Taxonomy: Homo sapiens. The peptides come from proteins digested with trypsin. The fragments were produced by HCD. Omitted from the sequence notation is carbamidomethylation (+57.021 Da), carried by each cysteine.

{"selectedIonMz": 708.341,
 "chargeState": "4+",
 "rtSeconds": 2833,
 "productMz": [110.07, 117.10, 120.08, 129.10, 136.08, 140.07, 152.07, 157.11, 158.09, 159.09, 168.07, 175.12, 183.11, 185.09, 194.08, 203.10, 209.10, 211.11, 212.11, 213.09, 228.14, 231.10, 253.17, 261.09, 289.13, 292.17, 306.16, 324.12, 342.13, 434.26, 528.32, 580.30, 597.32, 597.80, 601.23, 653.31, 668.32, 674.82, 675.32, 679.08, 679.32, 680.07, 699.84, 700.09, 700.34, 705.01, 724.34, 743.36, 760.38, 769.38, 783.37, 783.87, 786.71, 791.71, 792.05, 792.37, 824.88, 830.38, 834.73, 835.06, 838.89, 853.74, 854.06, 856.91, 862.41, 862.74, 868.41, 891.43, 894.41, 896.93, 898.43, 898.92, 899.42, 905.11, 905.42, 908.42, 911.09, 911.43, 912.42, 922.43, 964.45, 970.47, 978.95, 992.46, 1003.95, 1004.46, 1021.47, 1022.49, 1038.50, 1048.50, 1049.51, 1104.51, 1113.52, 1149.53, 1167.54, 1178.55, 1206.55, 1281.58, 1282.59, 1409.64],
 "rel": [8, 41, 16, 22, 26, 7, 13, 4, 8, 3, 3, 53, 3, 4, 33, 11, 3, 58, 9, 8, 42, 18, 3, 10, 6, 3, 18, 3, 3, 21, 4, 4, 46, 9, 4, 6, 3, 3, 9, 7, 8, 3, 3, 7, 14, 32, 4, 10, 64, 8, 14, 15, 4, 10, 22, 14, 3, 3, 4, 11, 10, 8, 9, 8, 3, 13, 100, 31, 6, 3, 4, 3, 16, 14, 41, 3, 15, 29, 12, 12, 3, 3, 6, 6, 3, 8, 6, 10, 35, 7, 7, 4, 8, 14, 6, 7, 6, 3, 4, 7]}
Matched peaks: 120.08 is imm(F), 136.08 is imm(Y), 157.11 is y1-H2O, 158.09 is y1-NH3, 175.12 is y1, 203.10 is internal TE-CO, 211.11 is b2-NH3, 213.09 is internal TE-H2O, 228.14 is b2, 231.10 is internal TE, 261.09 is internal EM, 289.13 is y2-NH3, 292.17 is internal YK, 306.16 is y2, 434.26 is y3, 580.30 is y4-NH3, 597.32 is y4, 705.01 is y15+++, 743.36 is y5-NH3, 760.38 is y5, 783.37 is y11++, 783.87 is y11++ M+1, 791.71 is y17+++, 792.05 is y17+++ M+1, 834.73 is y18+++, 835.06 is y18+++ M+1, 856.91 is y12++, 868.41 is y19+++, 891.43 is y6, 896.93 is b14++, 911.09 is y20+++, 911.43 is y20+++ M+1, 922.43 is y13++, 970.47 is b15++, 1021.47 is y7-NH3, 1038.50 is y7, 1048.50 is y15-NH3++, 1149.53 is y8-H2O, 1167.54 is y8, 1178.55 is y17-NH3++, 1281.58 is y9, 1282.59 is y9 M+1, 1409.64 is y10
Possible sequences:
1. VQTEMELRMFRQNEFMYYKMR (99%)
PTMs: none | Molecular formula: C124H192N34O34S4 | Calculated monoisotopic mass: 2829.3223 Da | Cleavages seen: 18 of 20 | Species: Homo sapiens | Measured neutral mass: 2829.335 Da | Order not shown by the fragments: M5-E6, L7-R8